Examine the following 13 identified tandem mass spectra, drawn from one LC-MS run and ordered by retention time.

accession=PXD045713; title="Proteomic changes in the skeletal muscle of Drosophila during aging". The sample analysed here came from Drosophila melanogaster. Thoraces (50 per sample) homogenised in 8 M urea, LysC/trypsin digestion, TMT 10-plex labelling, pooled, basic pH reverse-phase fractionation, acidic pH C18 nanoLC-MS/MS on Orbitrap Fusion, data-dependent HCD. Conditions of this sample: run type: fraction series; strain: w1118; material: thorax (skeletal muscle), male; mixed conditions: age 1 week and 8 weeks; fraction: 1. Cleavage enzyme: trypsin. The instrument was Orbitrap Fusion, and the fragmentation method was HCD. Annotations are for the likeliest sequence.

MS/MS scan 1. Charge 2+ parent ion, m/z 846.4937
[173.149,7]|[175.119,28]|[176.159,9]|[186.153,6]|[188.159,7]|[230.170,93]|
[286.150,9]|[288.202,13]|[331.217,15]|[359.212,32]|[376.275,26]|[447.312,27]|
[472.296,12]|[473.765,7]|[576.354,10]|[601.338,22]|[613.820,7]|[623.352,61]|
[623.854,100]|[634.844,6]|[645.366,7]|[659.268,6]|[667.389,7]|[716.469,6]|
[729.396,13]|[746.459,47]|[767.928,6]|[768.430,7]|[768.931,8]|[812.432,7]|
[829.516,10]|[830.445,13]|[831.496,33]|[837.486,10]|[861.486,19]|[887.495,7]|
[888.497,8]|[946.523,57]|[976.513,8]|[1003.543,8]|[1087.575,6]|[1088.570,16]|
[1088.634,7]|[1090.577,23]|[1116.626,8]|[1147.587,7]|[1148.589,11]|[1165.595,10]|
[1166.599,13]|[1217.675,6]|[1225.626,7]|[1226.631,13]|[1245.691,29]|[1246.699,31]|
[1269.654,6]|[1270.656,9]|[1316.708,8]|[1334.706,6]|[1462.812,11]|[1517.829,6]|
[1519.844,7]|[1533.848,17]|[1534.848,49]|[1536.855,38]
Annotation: 376.275: y1; 447.312: y2; 576.354: y3; 746.459: y5; 861.486: y6; 976.513: y7; 667.389: y8^2; 359.212: b1; 716.469: b2; 831.496: b3; 946.523: b4; 473.765: b4^2; 1003.543: b5; 1116.626: b6; 1316.708: b8; 331.217: a1; 1088.634: a6; 837.486: precursor-18^2; 230.170: whole tag
Putative peptide: [TMT6plex]-EK[TMT6plex]DDGLEAK[TMT6plex]
Assignment confidence: 99%
Elemental formula: C65[13C]12H129N14[15N]3O24
Calculated mass: 1690.9710 Da

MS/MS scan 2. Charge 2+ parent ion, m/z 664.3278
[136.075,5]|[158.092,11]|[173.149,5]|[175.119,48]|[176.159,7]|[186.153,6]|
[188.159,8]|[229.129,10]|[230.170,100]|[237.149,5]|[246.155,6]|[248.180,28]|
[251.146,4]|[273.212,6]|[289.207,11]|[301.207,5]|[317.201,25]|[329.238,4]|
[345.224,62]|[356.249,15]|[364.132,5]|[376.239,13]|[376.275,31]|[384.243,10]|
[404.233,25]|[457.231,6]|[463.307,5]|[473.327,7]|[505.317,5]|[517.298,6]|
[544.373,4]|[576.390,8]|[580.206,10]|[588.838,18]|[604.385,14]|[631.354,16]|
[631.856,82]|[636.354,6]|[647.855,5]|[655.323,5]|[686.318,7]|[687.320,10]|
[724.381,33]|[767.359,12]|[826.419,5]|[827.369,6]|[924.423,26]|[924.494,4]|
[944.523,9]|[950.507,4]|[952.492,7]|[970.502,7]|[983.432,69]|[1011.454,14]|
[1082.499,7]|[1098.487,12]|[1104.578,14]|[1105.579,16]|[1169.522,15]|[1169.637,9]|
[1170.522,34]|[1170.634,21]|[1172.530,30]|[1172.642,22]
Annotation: 175.119: y1; 246.155: y2; 345.224: y3; 827.369: y7; 924.423: y8; 1011.454: y9; 317.201: b1; 404.233: b2; 767.359: b5; 983.432: b7; 1082.499: b8; 158.092: y1-17; 229.129: y2-17; 289.207: a1; 376.239: a2; 655.323: precursor-18^2; 364.132: int(PYC); 580.206: int(PYCTD); 136.075: Imm-Y; 230.170: whole tag
Putative peptide: [+229.1629]-SSPYCTDVAR
Assignment confidence: 90%
Protein's organism: Drosophila melanogaster

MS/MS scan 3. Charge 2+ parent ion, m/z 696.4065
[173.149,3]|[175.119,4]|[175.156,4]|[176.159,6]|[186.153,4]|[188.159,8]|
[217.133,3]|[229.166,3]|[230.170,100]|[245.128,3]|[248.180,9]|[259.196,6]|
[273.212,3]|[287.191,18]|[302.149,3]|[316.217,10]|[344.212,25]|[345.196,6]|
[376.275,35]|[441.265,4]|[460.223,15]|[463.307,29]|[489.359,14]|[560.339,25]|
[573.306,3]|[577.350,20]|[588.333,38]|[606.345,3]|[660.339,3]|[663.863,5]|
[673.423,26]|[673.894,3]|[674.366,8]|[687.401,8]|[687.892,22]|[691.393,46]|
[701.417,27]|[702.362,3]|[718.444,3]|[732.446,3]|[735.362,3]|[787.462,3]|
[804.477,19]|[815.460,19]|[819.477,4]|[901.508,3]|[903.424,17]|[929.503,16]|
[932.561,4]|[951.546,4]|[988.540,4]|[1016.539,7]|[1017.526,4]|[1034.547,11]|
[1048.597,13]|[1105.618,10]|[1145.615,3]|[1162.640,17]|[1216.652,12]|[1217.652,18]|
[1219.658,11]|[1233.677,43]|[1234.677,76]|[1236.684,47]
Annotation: 376.275: y1; 463.307: y2; 577.350: y3; 691.393: y4; 804.477: y5; 951.546: y6; 1048.597: y7; 1105.618: y8; 287.191: b1; 344.212: b2; 441.265: b3; 588.333: b4; 701.417: b5; 815.460: b6; 929.503: b7; 1016.539: b8; 674.366: y4-17; 259.196: a1; 316.217: a2; 560.339: a4; 673.423: a5; 787.462: a6; 901.508: a7; 988.540: a8; 687.401: precursor-18^2; 687.892: precursor-17^2; 217.133: int(PF-28); 245.128: int(PF); 302.149: int(GPF); 230.170: whole tag
Putative peptide: [TMT6plex]-GGPFINNSK[TMT6plex]
Assignment confidence: 99%
Elemental formula: C57[13C]8H104N14[15N]2O17
Calculated mass: 1390.7974 Da
Protein's organism: Drosophila melanogaster

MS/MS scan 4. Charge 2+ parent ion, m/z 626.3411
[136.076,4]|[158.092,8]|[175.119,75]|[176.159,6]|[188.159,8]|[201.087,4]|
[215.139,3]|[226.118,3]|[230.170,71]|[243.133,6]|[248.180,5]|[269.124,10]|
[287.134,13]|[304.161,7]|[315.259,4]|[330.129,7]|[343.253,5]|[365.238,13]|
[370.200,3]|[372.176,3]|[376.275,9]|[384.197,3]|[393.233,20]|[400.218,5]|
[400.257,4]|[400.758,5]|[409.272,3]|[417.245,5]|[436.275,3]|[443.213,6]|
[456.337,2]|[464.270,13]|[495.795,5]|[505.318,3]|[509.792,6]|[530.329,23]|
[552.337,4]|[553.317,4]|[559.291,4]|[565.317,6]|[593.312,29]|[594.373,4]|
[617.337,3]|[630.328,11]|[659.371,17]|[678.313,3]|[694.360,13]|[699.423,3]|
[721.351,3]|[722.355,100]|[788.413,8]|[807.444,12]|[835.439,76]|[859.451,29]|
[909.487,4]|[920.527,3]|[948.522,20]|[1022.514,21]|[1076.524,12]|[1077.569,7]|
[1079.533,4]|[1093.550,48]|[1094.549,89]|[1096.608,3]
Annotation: 175.119: y1; 304.161: y2; 417.245: y3; 530.329: y4; 659.371: y5; 788.413: y6; 859.451: y7; 393.233: b1; 464.270: b2; 593.312: b3; 722.355: b4; 835.439: b5; 948.522: b6; 1077.569: b7; 158.092: y1-17; 287.134: y2-17; 400.218: y3-17; 365.238: a1; 436.275: a2; 565.317: a3; 694.360: a4; 807.444: a5; 920.527: a6; 617.337: precursor-18^2; 201.087: int(AE); 215.139: int(EL-28); 243.133: int(EL); 330.129: int(AEE); 372.176: int(EEL); 443.213: int(AEEL); 136.076: Imm-Y; 230.170: whole tag
Putative peptide: [TMT6plex]-YAEELIER
Assignment confidence: 99%
Elemental formula: C53[13C]4H91N12[15N]O18
Calculated mass: 1250.6710 Da
Protein's organism: Drosophila melanogaster

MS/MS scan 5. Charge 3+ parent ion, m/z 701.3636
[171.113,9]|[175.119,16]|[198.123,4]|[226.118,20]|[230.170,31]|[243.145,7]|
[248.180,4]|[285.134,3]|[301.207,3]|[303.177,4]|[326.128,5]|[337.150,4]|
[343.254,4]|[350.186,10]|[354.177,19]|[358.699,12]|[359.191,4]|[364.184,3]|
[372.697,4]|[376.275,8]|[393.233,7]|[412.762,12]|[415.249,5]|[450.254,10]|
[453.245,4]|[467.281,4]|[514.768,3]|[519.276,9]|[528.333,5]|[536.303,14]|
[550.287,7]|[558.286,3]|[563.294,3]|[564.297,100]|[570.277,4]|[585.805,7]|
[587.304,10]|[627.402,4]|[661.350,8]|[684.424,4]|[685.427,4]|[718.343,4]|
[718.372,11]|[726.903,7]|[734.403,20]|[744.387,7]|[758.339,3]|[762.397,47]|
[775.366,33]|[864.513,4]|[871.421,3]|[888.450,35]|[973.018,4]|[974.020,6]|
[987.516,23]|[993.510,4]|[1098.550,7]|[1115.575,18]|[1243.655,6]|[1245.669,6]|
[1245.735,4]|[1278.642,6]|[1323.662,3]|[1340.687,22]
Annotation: 175.119: y1; 303.177: y2; 587.304: y4; 718.343: y5; 775.366: y6; 888.450: y7; 558.286: y9^2; 1340.687: y11; 393.233: b1; 450.254: b2; 564.297: b3; 661.350: b4; 762.397: b5; 987.516: b7; 1115.575: b8; 570.277: y4-17; 758.339: y6-17; 871.421: y7-17; 1323.662: y11-17; 744.387: b5-18; 1098.550: b8-17; 536.303: a3; 734.403: a5; 171.113: int(LG); 198.123: int(PQ-28); 226.118: int(PQ); 285.134: int(HF); 326.128: int(GMH); 354.177: int(PQQ); 453.245: int(PQQV); 230.170: whole tag
Putative peptide: [TMT6plex]-YGNPTPQQVLGMHFQR
Assignment confidence: 99%
Elemental formula: C91[13C]4H145N26[15N]O25S
Calculated mass: 2101.0730 Da
Protein's organism: Drosophila melanogaster

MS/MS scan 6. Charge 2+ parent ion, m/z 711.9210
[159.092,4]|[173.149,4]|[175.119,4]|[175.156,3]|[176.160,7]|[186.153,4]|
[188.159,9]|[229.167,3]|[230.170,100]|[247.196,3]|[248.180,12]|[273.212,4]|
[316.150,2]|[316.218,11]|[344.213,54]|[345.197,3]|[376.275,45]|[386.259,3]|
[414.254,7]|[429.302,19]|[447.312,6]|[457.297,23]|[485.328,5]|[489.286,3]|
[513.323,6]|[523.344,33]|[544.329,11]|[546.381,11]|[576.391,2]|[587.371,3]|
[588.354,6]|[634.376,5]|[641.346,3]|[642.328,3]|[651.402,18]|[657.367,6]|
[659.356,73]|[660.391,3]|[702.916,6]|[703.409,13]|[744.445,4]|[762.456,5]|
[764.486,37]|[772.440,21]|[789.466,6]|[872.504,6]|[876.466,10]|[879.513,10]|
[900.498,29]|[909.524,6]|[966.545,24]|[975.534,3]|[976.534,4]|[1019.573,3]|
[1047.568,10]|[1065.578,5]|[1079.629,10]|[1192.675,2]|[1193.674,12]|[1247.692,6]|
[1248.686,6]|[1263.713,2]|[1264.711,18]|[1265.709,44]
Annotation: 376.275: y1; 523.344: y2; 651.402: y3; 764.486: y4; 879.513: y5; 966.545: y6; 1079.629: y7; 344.213: b1; 457.297: b2; 544.329: b3; 659.356: b4; 772.440: b5; 900.498: b6; 1047.568: b7; 634.376: y3-17; 641.346: b4-18; 642.328: b4-17; 316.218: a1; 429.302: a2; 744.445: a5; 872.504: a6; 1019.573: a7; 702.916: precursor-18^2; 703.409: precursor-17^2; 316.150: int(ISD); 230.170: whole tag
Putative peptide: [TMT6plex]-NISDLQFK[TMT6plex]
Assignment confidence: 99%
Elemental formula: C59[13C]8H109N13[15N]2O18
Calculated mass: 1421.8284 Da
Protein's organism: Drosophila melanogaster

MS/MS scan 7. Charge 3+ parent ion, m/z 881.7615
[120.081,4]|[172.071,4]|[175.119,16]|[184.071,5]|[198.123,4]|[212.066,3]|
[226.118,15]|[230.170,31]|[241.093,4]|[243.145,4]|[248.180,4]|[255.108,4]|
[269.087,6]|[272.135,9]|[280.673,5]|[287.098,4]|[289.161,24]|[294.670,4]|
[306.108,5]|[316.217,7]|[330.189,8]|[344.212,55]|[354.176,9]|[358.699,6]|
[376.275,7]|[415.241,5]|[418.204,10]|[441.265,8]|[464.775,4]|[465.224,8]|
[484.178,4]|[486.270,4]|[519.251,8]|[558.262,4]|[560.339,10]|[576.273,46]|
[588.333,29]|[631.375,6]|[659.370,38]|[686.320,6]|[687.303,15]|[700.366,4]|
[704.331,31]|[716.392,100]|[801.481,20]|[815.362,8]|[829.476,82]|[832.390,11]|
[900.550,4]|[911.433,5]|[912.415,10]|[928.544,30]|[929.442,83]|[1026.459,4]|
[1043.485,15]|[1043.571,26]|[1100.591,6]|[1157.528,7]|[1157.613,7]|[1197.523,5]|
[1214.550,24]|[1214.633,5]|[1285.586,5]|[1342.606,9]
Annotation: 175.119: y1; 289.161: y2; 418.204: y3; 519.251: y4; 576.273: y5; 704.331: y6; 832.390: y7; 929.442: y8; 465.224: y8^2; 1043.485: y9; 1157.528: y10; 1214.550: y11; 1285.586: y12; 1342.606: y13; 344.212: b1; 441.265: b2; 588.333: b3; 659.370: b4; 716.392: b5; 829.476: b6; 928.544: b7; 1043.571: b8; 1100.591: b9; 1157.613: b10; 1214.633: b11; 272.135: y2-17; 558.262: y5-18; 686.320: y6-18; 687.303: y6-17; 815.362: y7-17; 911.433: y8-18; 912.415: y8-17; 1026.459: y9-17; 1197.523: y11-17; 316.217: a1; 560.339: a3; 631.375: a4; 801.481: a6; 900.550: a7; 172.071: int(GN); 198.123: int(PQ-28); 226.118: int(PQ); 287.098: int(DGGG); 354.176: int(PQQ); 486.270: int(PFAGL); 120.081: Imm-F; 230.170: whole tag
Putative peptide: [TMT6plex]-NPFAGLVDGGGSGAGNNPQQGTENR
Assignment confidence: 99%
Elemental formula: C106[13C]4H172N35[15N]O40
Calculated mass: 2642.2636 Da
Protein's organism: Drosophila melanogaster

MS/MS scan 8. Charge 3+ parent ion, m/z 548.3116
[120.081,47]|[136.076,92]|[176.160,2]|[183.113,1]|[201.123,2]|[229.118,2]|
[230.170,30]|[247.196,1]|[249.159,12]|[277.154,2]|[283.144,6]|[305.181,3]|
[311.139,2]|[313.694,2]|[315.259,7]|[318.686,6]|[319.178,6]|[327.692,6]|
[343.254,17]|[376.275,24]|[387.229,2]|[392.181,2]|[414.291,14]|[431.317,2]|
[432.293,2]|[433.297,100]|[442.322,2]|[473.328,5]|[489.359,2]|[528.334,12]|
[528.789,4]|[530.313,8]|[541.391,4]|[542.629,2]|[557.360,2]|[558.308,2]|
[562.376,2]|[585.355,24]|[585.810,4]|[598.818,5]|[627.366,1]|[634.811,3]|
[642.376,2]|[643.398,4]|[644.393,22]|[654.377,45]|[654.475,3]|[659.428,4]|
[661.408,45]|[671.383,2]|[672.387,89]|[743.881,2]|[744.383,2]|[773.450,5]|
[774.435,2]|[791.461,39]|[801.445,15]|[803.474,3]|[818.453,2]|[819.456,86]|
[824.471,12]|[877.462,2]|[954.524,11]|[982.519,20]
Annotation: 376.275: y1; 433.297: y2; 661.408: y4; 824.471: y5; 343.254: b1; 414.291: b2; 528.334: b3; 585.355: b4; 672.387: b5; 819.456: b6; 982.519: b7; 530.313: y3-18; 643.398: y4-18; 654.377: b5-18; 801.445: b6-18; 315.259: a1; 557.360: a4; 644.393: a5; 791.461: a6; 954.524: a7; 201.123: int(LD-28); 229.118: int(LD); 249.159: int(YL-28); 277.154: int(YL); 283.144: int(FY-28); 311.139: int(FY); 392.181: int(YLD); 120.081: Imm-F; 136.076: Imm-Y; 230.170: whole tag
Putative peptide: [TMT6plex]-IANGSFYLDGK[TMT6plex]
Assignment confidence: 99%
Elemental formula: C70[13C]8H121N15[15N]2O21
Calculated mass: 1641.9132 Da

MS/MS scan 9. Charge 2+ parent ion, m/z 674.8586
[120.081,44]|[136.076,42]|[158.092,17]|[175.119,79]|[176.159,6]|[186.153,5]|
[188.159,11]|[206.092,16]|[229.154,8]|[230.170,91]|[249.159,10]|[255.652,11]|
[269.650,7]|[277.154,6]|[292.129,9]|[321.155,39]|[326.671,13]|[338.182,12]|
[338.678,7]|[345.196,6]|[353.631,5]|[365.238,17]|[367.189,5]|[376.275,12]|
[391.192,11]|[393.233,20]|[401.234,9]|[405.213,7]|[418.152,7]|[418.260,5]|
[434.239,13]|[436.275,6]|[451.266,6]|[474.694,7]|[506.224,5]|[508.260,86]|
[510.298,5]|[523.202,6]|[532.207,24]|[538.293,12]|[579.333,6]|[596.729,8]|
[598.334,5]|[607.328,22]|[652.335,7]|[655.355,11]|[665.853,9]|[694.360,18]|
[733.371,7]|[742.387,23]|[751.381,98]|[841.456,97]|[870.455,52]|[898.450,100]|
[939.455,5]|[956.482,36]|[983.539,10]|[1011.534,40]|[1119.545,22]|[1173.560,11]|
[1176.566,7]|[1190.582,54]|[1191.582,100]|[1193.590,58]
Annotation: 175.119: y1; 338.182: y2; 451.266: y3; 598.334: y4; 655.355: y5; 742.387: y6; 841.456: y7; 956.482: y8; 393.233: b1; 508.260: b2; 607.328: b3; 694.360: b4; 751.381: b5; 898.450: b6; 1011.534: b7; 158.092: y1-17; 321.155: y2-17; 434.239: y3-17; 939.455: y8-17; 733.371: b5-18; 365.238: a1; 579.333: a3; 870.455: a6; 983.539: a7; 665.853: precursor-18^2; 249.159: int(LY-28); 277.154: int(LY); 292.129: int(SGF); 405.213: int(SGFL); 120.081: Imm-F; 136.076: Imm-Y; 230.170: whole tag
Putative peptide: [TMT6plex]-YDVSGFLYR
Assignment confidence: 99%
Elemental formula: C61[13C]4H94N13[15N]O17
Calculated mass: 1347.7026 Da
Protein's organism: Drosophila melanogaster

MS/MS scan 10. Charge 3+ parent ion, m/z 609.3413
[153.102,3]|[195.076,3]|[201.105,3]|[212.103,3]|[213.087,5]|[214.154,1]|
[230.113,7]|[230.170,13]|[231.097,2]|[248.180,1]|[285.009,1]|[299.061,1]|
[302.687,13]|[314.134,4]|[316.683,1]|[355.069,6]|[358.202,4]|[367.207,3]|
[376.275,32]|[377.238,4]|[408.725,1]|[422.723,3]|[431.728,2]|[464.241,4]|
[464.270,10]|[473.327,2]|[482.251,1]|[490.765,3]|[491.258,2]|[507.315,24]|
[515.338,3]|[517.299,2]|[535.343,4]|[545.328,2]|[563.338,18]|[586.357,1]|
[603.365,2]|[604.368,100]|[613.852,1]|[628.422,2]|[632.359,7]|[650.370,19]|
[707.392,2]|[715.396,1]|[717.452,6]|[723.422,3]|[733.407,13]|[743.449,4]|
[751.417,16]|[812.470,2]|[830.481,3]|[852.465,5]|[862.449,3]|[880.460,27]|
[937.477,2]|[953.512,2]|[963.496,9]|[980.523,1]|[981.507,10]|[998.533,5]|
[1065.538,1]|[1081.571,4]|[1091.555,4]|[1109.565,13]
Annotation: 376.275: y1; 507.315: y2; 604.368: y3; 302.687: y3^2; 717.452: y4; 377.238: b1; 464.270: b2; 563.338: b3; 650.370: b4; 751.417: b5; 880.460: b6; 981.507: b7; 1109.565: b8; 586.357: y3-18; 545.328: b3-18; 632.359: b4-18; 733.407: b5-18; 862.449: b6-18; 963.496: b7-18; 1091.555: b8-18; 535.343: a3; 723.422: a5; 852.465: a6; 953.512: a7; 1081.571: a8; 212.103: int(TQ-18); 213.087: int(TE-18); 230.113: int(TQ); 231.097: int(TE); 230.170: whole tag
Putative peptide: [TMT6plex]-FSVSTETQIPMK[TMT6plex]
Assignment confidence: 99%
Elemental formula: C76[13C]8H138N16[15N]2O24S
Calculated mass: 1825.0061 Da
Protein's organism: Drosophila melanogaster

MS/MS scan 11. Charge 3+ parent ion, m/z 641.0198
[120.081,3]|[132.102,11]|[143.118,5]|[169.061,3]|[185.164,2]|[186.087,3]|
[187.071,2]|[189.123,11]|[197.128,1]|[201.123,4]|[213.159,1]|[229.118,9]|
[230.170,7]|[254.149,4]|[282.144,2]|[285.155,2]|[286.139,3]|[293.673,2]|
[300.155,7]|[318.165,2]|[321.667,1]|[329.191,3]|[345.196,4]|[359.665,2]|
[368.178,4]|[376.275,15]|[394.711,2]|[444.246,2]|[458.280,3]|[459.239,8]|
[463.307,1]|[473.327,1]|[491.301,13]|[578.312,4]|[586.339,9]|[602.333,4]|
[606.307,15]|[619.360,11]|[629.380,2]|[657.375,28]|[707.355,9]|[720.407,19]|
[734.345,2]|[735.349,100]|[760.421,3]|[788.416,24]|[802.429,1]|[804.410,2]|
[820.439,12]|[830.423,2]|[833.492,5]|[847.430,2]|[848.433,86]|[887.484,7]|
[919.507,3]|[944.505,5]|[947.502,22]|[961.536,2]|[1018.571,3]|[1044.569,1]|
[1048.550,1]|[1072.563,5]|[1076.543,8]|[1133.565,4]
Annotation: 376.275: y1; 491.301: y2; 619.360: y3; 720.407: y4; 833.492: y5; 1018.571: y7; 345.196: b1; 458.280: b2; 586.339: b3; 657.375: b4; 804.410: b5; 602.333: y3-17; 629.380: a4; 285.155: int(VGQ); 230.170: whole tag
Putative peptide: [TMT6plex]-DLQAM[Oxidation]VGQLTQDK[TMT6plex]
Assignment confidence: 99%
Elemental formula: C76[13C]8H143N19[15N]2O27S
Calculated mass: 1920.0392 Da
Protein's organism: Drosophila melanogaster

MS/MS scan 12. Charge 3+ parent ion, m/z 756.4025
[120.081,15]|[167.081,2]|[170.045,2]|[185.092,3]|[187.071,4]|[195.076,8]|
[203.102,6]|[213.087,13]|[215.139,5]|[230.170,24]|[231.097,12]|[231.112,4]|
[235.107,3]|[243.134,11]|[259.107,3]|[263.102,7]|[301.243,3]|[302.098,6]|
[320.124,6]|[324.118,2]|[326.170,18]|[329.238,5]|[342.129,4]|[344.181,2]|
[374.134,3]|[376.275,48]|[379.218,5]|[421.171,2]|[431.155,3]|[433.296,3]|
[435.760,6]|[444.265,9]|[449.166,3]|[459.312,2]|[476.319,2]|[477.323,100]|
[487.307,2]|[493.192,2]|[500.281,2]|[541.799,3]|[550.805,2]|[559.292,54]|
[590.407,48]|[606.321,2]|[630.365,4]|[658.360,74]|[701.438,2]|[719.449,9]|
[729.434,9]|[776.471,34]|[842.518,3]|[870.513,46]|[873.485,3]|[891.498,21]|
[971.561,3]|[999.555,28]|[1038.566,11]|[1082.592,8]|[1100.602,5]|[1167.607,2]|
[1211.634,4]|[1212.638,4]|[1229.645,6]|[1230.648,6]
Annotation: 376.275: y1; 477.323: y2; 590.407: y3; 719.449: y4; 776.471: y5; 891.498: y6; 1038.566: y7; 1167.607: y8; 329.238: b1; 444.265: b2; 559.292: b3; 658.360: b4; 870.513: b6; 999.555: b7; 1100.602: b8; 1229.645: b9; 459.312: y2-18; 701.438: y4-18; 873.485: y6-18; 1082.592: b8-18; 1211.634: b9-18; 301.243: a1; 630.365: a4; 842.518: a6; 971.561: a7; 187.071: int(GE); 203.102: int(ET-28); 213.087: int(ET-18); 215.139: int(IT); 231.097: int(ET); 235.107: int(FD-28); 243.134: int(LE); 263.102: int(FD); 302.098: int(DGE); 320.124: int(FDG); 326.170: int(LET-18); 344.181: int(LET); 449.166: int(EFDG); 493.192: int(TEFD); 120.081: Imm-F; 230.170: whole tag; 1212.638: b9-18 isotope; 1230.648: b9 isotope
Putative peptide: [TMT6plex]-VDDVVLETEFDGEITK[TMT6plex]
Assignment confidence: 99%
Elemental formula: C95[13C]8H165N19[15N]2O35
Calculated mass: 2266.1986 Da
Protein's organism: Drosophila melanogaster

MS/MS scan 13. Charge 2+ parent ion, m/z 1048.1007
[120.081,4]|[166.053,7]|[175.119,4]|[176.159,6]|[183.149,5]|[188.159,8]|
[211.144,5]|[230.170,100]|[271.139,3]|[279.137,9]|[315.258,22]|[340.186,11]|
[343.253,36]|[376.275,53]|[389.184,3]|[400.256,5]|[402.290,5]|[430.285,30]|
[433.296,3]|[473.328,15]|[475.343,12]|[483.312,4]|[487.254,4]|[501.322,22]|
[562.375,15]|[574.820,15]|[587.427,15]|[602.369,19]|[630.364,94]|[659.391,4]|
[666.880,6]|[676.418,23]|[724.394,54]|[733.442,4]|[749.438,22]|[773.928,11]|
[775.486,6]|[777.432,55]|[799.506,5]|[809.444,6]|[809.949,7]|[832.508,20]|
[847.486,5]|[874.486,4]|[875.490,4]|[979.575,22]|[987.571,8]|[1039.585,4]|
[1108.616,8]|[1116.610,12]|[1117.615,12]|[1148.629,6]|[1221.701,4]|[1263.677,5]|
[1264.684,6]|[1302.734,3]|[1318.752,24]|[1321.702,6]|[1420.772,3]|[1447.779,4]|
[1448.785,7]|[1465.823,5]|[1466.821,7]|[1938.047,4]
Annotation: 376.275: y1; 475.343: y2; 562.375: y3; 676.418: y4; 775.486: y5; 832.508: y6; 979.575: y7; 1108.616: y8; 1221.701: y9; 1318.752: y10; 1465.823: y11; 343.253: b1; 430.285: b2; 501.322: b3; 630.364: b4; 777.432: b5; 874.486: b6; 987.571: b7; 1116.610: b8; 1263.677: b9; 659.391: y4-17; 1448.785: y11-17; 483.312: b3-18; 315.258: a1; 402.290: a2; 473.328: a3; 602.369: a4; 749.438: a5; 1039.585: precursor-17^2; 183.149: int(PL-28); 211.144: int(PL); 271.139: int(GVN); 340.186: int(PLE); 487.254: int(EFPL); 120.081: Imm-F; 230.170: whole tag; 875.490: b6 isotope; 1117.615: b8 isotope; 1264.684: b9 isotope; 1466.821: y11 isotope
Putative peptide: [TMT6plex]-LSAEFPLEFGVNSVK[TMT6plex]
Assignment confidence: 90%
Elemental formula: C92[13C]8H157N19[15N]2O27
Calculated mass: 2094.1767 Da
Protein's organism: Drosophila melanogaster